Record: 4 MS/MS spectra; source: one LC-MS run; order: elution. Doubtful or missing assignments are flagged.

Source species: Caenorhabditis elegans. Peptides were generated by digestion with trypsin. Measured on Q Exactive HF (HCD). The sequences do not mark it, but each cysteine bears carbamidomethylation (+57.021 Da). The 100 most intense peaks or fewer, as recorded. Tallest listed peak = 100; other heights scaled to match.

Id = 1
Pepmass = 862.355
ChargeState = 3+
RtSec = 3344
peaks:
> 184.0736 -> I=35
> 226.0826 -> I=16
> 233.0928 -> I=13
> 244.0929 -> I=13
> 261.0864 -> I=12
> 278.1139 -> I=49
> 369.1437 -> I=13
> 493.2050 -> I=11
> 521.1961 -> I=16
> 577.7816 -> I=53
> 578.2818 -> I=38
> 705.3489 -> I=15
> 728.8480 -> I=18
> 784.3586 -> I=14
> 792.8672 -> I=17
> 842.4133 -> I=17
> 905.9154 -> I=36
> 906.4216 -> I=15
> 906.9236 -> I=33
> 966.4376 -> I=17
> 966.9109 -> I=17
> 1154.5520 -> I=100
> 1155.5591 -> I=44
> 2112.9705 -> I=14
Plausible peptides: {"YNNESS(+79.97)PEQSSQPGSAHSSQQQK": "80%", "YNNES(+79.97)SPEQSSQPGSAHSSQQQK": "10%"}
Fragment annotation (first sequence): 705.3489 y_6 | 842.4133 y_7 | 1154.5520 y_11 | 577.7816 y_11++ | 728.8480 y_14++ | 792.8672 y_15++ | 905.9154 y_17++ | 278.1139 b_2 | 521.1961 b_4 | 784.3586 y_15-NH3++ | 261.0864 b_2-NH3 | 493.2050 a_4 | 226.0826 int. NE-H2O | 244.0929 int. NE | 578.2818 y_11++ isotope | 906.4216 y_17++ isotope | 1155.5591 y_11 isotope

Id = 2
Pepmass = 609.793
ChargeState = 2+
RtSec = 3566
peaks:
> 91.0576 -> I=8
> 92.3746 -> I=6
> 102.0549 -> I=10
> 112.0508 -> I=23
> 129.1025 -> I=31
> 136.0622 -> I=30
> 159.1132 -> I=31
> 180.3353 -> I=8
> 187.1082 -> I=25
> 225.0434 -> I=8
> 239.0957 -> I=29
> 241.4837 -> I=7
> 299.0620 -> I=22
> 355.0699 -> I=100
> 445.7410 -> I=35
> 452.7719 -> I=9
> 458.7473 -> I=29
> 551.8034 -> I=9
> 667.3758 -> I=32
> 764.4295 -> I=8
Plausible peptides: {"SVTS(+79.97)PPPPTQK": "75%", "SVT(+79.97)SPPPPTQK": "10%"}
Fragment annotation (first sequence): 667.3758 y_6 | 764.4295 y_7 | 187.1082 b_2 | 129.1025 y_1-H2O | 159.1132 a_2

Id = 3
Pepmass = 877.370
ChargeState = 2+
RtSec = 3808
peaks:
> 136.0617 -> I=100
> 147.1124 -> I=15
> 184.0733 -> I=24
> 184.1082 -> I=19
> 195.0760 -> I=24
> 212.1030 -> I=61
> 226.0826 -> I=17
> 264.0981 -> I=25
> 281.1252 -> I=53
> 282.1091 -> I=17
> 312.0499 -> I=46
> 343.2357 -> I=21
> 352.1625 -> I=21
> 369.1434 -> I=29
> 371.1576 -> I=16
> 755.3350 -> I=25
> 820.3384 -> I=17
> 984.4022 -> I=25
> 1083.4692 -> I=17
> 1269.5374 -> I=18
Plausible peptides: {"NPSADADVNDTGSS(+79.97)PVK": "75%", "NPSADADVNDTGS(+79.97)SPVK": "15%", "NPSADADVNDT(+79.97)GSSPVK": "5%"}
Fragment annotation (first sequence): 147.1124 y_1 | 343.2357 y_3 | 755.3350 y_7 | 984.4022 y_9 | 1083.4692 y_10 | 1269.5374 y_12 | 820.3384 y_16++ | 212.1030 b_2 | 195.0760 b_2-NH3 | 281.1252 b_3-H2O | 282.1091 b_3-NH3 | 352.1625 b_4-H2O | 184.1082 a_2 | 371.1576 int. PSAD

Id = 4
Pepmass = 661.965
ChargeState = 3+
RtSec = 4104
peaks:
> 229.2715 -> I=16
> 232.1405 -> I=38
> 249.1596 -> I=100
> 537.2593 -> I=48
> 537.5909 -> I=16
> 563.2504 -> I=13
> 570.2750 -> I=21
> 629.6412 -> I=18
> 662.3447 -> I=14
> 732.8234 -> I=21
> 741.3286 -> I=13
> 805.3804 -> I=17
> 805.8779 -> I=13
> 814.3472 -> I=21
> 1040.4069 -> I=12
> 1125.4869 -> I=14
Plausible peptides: {"YIKQEVLS(+79.97)EDENSHGR": "90%"}
Monoisotopic mass: 1982.8735 Da
Matched intensity: 63%
Fragment annotation: 232.1405 y_2 | 570.2750 y_5 | 814.3472 y_7 | 1125.4869 y_10-H3PO4 | 563.2504 y_10-H3PO4++ | 741.3286 y_13-H3PO4++ | 805.3804 y_14-H3PO4++ | 249.1596 a_2 | 805.8779 y_14-H3PO4++ isotope